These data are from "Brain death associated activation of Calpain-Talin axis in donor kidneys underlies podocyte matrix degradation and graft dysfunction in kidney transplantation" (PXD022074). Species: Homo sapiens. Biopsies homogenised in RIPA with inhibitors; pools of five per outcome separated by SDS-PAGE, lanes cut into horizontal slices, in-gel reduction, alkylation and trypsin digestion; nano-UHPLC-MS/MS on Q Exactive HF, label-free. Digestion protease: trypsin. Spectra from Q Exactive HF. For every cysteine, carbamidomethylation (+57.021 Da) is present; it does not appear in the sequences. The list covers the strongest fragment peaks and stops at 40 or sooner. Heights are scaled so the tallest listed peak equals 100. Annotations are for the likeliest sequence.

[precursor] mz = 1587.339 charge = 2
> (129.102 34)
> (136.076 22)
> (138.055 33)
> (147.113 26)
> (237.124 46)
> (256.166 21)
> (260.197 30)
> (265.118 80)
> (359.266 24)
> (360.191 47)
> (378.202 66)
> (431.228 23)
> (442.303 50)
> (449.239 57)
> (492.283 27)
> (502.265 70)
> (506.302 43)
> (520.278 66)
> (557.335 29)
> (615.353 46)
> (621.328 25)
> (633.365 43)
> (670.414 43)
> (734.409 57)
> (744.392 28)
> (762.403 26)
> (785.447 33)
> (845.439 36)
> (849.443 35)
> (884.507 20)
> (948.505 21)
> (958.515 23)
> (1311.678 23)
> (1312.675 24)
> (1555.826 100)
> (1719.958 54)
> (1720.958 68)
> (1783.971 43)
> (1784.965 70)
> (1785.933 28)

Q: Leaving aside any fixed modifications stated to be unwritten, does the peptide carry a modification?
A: Affirmative: oxidation on M25.

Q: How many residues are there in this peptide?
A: Peptide length = 28 residues.

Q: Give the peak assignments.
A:
147.113	y1 +K
260.197	y2 +L
359.266	y3 +V
506.302	y4 +M[Oxidation]
621.328	y5 +D
734.409	y6 +L
849.443	y7 +D
948.505	y8 +V
1311.678	y11 +SYL
1783.971	y15
265.118	b2 +TY
378.202	b3 +L
449.239	b4 +A
520.278	b5 +A
633.365	b6 +L
762.403	b7 +E
744.392	b14++
129.102	y1-H2O
442.303	y4-CH4SO
670.414	y6-CH4SO
884.507	y8-CH4SO
1719.958	y15-CH4SO
360.191	b3-H2O
431.228	b4-H2O
502.265	b5-H2O
615.353	b6-H2O
845.439	b8-H2O
958.515	b9-H2O
237.124	a2
492.283	a5
256.166	int(LAA)
136.076	Imm-Y
1312.675	y11 isotope
1720.958	y15-CH4SO isotope
1784.965	y15 isotope

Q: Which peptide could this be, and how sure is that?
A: TYLAALETLDNGKPYVISYLVDLDM[Oxidation]VLK, probability 0.99